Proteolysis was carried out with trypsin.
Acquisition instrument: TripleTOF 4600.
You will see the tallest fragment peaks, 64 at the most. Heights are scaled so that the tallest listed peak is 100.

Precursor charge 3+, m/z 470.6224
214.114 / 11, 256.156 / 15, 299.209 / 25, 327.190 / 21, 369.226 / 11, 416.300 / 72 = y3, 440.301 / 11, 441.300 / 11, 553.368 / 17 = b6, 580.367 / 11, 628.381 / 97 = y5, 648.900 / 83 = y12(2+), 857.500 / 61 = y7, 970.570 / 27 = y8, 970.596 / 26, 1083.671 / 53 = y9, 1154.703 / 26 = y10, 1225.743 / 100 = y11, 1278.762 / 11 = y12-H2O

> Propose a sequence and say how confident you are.
1) IAAAILTQPDLRK (confidence 0.99)

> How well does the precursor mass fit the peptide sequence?
Error in ppm: +3.7 (calculated m/z 470.6207).

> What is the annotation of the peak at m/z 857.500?
At m/z 857.500: y7, corresponding to the last 7 residues (TQPDLRK), charge 1+.

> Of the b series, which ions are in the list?
b6.